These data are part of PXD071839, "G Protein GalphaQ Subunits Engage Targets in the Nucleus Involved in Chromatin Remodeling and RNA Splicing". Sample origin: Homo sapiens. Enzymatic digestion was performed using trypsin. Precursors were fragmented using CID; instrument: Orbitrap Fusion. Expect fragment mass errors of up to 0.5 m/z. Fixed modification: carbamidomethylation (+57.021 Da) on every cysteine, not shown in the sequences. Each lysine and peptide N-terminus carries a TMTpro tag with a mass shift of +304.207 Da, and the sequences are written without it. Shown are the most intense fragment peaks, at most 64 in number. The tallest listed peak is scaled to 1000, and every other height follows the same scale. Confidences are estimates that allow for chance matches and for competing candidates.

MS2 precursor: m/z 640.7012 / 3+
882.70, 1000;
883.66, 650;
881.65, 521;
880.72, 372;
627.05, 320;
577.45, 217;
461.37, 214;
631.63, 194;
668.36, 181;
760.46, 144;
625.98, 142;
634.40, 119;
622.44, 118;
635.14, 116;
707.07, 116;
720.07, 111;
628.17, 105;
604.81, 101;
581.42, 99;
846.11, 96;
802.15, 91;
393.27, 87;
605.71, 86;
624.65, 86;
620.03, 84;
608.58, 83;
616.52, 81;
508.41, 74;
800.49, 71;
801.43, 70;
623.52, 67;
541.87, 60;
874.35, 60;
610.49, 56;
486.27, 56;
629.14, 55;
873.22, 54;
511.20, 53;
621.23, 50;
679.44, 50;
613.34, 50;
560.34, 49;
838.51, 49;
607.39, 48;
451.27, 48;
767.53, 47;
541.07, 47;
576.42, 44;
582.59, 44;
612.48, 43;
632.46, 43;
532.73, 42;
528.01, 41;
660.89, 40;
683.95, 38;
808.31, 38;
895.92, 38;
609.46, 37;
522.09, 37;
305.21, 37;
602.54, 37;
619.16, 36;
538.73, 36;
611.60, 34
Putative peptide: KCGQAVCGK (confident, 98%)
Modified residues: only the fixed ones
Share of listed intensity explained: 15%
Source protein: WD repeat and FYVE domain-containing protein 1 (WDFY1, Q8IWB7)
Order not shown by the fragments: K1-Q4
What each peak is:
451.27	y1 +K
508.41	y2 +G
668.36	y3 +C
767.53	y4 +V
838.51	y5 +A
541.87	b4++
577.45	b5++ +A
627.05	b6++ +V
707.07	b7++ +C